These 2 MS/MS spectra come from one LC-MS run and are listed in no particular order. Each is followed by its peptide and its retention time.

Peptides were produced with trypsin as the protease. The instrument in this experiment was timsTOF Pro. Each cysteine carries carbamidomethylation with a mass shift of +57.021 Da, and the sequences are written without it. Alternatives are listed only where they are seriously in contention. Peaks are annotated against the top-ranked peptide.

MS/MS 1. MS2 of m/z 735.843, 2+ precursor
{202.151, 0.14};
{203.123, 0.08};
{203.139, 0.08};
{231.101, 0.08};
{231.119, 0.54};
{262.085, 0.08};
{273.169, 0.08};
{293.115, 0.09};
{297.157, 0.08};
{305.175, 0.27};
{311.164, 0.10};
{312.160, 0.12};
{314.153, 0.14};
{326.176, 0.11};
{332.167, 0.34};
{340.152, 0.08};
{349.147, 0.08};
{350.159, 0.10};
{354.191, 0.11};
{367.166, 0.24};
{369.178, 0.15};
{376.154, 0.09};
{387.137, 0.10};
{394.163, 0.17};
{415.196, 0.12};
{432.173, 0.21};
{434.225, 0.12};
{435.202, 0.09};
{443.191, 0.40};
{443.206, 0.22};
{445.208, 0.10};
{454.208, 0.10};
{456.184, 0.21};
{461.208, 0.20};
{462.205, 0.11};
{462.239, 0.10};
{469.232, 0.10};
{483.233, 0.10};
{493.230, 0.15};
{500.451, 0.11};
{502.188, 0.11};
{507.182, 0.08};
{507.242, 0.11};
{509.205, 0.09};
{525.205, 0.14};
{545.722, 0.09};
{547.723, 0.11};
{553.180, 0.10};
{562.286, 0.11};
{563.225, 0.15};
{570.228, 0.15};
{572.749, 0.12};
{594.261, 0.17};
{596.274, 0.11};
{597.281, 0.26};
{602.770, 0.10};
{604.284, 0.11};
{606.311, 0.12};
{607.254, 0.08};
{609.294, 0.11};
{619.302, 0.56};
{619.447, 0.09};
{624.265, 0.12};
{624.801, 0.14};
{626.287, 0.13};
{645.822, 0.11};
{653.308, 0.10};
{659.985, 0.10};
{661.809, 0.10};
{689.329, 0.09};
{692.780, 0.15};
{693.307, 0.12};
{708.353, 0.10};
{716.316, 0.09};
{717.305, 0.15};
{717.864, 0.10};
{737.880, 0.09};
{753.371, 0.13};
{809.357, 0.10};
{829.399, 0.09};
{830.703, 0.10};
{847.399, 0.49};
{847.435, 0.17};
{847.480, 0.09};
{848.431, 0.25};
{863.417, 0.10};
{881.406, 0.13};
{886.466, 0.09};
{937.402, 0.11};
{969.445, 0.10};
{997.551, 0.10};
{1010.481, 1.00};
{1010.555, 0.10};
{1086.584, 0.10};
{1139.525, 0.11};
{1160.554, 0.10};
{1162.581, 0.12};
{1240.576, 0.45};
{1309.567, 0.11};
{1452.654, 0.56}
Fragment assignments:
- y4, 434.225
- y5, 562.286
- y6, 619.302
- y9, 1010.481
- y10, 1139.525
- y11, 1240.576
- b2, 231.119
- b3, 332.167
- b4, 461.208
- b5, 624.265
- y7-H2O, 716.316
- y7-NH3, 717.305
- y8-H2O, 829.399
- y12-NH3++, 661.809
- b3-H2O, 314.153
- b4-H2O, 443.191
- a2, 203.123
- a5, 596.274
- int TEY-H2O, 376.154
- int TEY, 394.163
- int VTEY, 493.230
Best candidate: MVTEYLN(deam)GQESAK
Certainty: confident, 98%
Competing matches: none
Elution time: 30.7 minutes

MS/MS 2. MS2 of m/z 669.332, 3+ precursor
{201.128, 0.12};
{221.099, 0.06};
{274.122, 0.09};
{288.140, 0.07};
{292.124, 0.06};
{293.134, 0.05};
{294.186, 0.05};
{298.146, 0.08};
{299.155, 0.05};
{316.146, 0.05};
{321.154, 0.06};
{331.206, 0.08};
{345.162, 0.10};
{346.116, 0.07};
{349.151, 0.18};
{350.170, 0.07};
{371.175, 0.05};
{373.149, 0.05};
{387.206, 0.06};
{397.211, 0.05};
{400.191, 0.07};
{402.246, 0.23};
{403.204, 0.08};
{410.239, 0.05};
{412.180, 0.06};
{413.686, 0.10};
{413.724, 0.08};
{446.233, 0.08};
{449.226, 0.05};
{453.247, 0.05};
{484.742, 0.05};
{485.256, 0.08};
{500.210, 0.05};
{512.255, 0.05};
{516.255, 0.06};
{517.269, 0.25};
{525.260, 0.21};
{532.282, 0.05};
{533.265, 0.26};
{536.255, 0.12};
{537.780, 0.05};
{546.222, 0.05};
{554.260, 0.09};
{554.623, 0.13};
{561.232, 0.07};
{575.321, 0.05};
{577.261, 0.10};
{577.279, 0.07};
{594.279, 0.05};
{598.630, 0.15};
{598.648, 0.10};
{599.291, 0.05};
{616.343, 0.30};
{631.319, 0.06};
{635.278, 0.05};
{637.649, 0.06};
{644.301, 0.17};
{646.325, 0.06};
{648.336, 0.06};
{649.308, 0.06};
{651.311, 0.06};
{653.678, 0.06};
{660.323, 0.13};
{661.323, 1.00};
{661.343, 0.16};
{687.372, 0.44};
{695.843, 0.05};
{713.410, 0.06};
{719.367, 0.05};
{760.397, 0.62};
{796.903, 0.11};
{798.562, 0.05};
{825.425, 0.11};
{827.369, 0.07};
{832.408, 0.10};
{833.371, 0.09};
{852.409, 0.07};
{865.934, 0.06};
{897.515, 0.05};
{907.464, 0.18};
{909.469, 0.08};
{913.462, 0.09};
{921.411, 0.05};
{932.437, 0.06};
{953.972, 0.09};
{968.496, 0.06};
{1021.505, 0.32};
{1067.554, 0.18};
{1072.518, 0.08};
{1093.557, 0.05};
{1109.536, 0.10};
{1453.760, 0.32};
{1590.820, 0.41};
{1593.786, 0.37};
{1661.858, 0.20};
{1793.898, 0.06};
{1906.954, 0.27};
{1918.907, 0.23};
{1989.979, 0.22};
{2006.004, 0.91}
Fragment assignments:
- y4, 402.246
- y5, 517.269
- y6, 616.343
- y7, 687.372
- y10, 968.496
- y10++, 484.742
- y11, 1067.554
- y14, 1453.760
- y15, 1590.820
- y16, 1661.858
- y16+++, 554.623
- y18, 1906.954
- y18++, 953.972
- b3, 345.162
- b7++, 413.686
- b12++, 660.323
- b13++, 695.843
- b6-H2O, 648.336
- b6-NH3, 649.308
- b9-NH3, 1021.505
- b12-H2O++, 651.311
- prec, 2006.004
- int LCI, 387.206
Best candidate: VNMAHLCIVGSHAVN(deam)GVAR
Certainty: confident, 99%
Competing matches: none
Elution time: 40.5 minutes